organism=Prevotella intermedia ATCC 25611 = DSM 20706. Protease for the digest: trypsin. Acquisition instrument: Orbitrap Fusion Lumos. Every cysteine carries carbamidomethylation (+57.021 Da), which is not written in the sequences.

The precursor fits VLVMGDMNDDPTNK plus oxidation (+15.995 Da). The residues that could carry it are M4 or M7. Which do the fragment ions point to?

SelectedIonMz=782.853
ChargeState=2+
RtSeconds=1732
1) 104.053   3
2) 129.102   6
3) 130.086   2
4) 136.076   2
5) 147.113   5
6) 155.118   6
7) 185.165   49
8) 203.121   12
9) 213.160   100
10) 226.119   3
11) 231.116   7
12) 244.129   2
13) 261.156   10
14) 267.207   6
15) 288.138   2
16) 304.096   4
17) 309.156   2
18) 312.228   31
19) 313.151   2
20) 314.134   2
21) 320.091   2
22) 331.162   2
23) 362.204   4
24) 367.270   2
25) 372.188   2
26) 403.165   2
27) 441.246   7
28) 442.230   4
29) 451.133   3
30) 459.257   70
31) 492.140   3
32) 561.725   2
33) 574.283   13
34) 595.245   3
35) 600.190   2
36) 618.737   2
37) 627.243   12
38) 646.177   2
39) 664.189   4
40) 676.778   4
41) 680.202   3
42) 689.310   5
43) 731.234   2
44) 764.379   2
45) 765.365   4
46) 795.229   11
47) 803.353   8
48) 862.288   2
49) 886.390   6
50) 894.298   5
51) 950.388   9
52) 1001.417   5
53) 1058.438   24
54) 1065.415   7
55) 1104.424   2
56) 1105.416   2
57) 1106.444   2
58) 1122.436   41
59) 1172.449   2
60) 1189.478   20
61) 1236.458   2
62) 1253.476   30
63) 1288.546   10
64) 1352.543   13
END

Evidence: y8 at 950.388, y9 at 1065.415 and y10 at 1122.436. Fits M7. Does not fit M4. The modification is assigned to M7: VLVMGDM(+15.99)NDDPTNK.

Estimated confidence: 99%
Fragment ions:
m/z 104.05: M immonium
m/z 129.10: y1-H2O
m/z 130.09: y1-NH3
m/z 147.11: y1
m/z 185.17: a2
m/z 203.12: int. VM-CO
m/z 213.16: b2
m/z 231.12: int. VM
m/z 244.13: y2-NH3
m/z 261.16: y2
m/z 288.14: int. VMG
m/z 304.10: int. MGD
m/z 312.23: b3
m/z 313.15: int. PTN
m/z 314.13: int. DPT
m/z 320.09: int. GDM(+15.99)
m/z 362.20: y3
m/z 403.17: int. VMGD
m/z 441.25: y4-H2O
m/z 442.23: y4-NH3
m/z 451.13: int. MGDM(+15.99)
m/z 459.26: y4
m/z 492.14: int. DM(+15.99)ND
m/z 561.73: y10²⁺
m/z 574.28: y5
m/z 595.25: y11-CH4SO²⁺
m/z 627.24: y11²⁺
m/z 676.78: y12²⁺
m/z 689.31: y6
m/z 803.35: y7
m/z 886.39: y8-CH4SO
m/z 950.39: y8
m/z 1001.42: y9-CH4SO
m/z 1058.44: y10-CH4SO
m/z 1065.42: y9
m/z 1104.42: y10-H2O
m/z 1105.42: y10-NH3
m/z 1106.44: b10
m/z 1122.44: y10
m/z 1189.48: y11-CH4SO
m/z 1236.46: y11-NH3
m/z 1253.48: y11
m/z 1288.55: y12-CH4SO
m/z 1352.54: y12